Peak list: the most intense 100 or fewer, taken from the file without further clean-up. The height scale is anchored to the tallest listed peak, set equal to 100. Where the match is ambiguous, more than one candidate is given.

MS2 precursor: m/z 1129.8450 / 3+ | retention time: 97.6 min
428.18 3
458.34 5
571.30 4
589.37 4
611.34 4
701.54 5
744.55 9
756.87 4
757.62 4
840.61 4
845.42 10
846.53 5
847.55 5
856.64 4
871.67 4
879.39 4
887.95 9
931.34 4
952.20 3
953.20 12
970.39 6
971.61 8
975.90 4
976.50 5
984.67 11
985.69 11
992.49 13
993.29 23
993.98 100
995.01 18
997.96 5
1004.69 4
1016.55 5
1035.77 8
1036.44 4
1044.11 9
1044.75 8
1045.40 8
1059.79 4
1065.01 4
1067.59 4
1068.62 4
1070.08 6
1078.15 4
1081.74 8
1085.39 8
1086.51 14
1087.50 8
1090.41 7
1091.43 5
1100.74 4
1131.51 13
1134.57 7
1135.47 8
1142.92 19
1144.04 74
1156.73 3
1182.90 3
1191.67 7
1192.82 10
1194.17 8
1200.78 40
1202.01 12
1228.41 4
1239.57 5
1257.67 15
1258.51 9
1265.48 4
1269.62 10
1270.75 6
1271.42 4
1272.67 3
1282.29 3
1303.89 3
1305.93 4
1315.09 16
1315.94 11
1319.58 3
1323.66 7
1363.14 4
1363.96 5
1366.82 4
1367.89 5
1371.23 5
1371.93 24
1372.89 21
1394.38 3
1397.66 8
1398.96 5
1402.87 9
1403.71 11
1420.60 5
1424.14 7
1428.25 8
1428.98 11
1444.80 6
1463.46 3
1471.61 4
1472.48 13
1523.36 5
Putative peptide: NGDGTSLNDLDPTTPDN[Deamidated]FDKNYFTNLEVNR
Confidence: uncertain, 45%
Other possibilities: NGDGTSLNDLDPTTPDNFDKNYFTN[Deamidated]LEVNR, outside chance, 15%; NGDGTSLNDLDPTTPDNFDKNYFTNLEVN[Deamidated]R, outside chance, 10%; N[Deamidated]GDGTSLNDLDPTTPDNFDKNYFTNLEVNR, outside chance, 10%
The site of the modification is ambiguous.
Interpreted peaks (first sequence):
m/z 744.55: y6
m/z 845.42: y7
m/z 992.49: y8
m/z 1269.62: y10
m/z 1397.66: y11
m/z 887.95: y14++
m/z 993.98: y16++
m/z 1200.78: y20++
m/z 1257.67: y21++
m/z 1315.09: y22++
m/z 1371.93: y23++
m/z 1428.98: y24++
m/z 1472.48: y25++
m/z 428.18: b5-NH3
m/z 970.39: b10-NH3
m/z 846.53: y7 13C
m/z 1270.75: y10 13C

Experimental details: Organisms in this study: Triticum aestivum and [Pennisetum] glaucum subsp. monodii. Comparative physiological and proteomic study of drought stress responses in drought-tolerant and susceptible genotypes of pearl millet (843-22B, ICTP8203) and wheat (White Fife, TRI 5630). Roots, leaves and seeds were collected from well-watered control and drought-stressed plants with four biological replicates per condition to define stay-green and senescence proteome signatures. Protein digestion was performed with trypsin. Note that the data were acquired on LTQ Orbitrap Elite with CID fragmentation. MS2 resolution: low (0.5 m/z tolerance).